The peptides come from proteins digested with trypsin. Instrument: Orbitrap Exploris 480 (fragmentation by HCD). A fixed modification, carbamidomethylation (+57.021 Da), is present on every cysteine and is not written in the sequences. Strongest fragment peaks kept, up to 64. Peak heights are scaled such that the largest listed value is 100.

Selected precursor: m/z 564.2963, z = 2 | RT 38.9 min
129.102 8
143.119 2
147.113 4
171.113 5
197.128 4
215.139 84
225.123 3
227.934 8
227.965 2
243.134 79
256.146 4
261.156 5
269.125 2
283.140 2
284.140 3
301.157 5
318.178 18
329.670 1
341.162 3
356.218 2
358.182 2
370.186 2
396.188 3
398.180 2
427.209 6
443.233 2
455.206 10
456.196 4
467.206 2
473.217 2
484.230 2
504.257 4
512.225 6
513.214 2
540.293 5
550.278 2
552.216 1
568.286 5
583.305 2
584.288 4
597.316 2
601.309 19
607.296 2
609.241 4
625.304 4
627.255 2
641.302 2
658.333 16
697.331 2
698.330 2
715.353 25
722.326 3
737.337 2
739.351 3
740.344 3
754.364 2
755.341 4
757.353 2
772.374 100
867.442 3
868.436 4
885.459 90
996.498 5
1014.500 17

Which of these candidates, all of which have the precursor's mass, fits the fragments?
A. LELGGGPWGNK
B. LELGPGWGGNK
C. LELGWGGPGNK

LELGGGPWGNK, candidate A. Matched ions (b and y): 17 for A, 12 for B and 12 for C.

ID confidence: confident
Peak annotations: y8 772.374; y9 885.459; a2 215.139; b2 243.134; y7 715.353; y5 601.309; y3 318.178; y10 1014.500; y6 658.333; int. PWGN 455.206; y1-H2O 129.102; y5++ 301.157; y10-H2O 996.498; y2 261.156; int. LG 171.113; y1 147.113; y5-NH3 584.288; y8-NH3 755.341; y9-NH3 868.436; y4 504.257; int. PW-CO 256.146; int. PW 284.140; int. GPW 341.162; b2-H2O 225.123; b9 867.442; y7-NH3 698.330; y9++ 443.233; b3 356.218; int. GGPW 398.180; y6-NH3 641.302; int. LG-CO 143.119; y7++ 358.182; int. GGGP 269.125; y6++ 329.670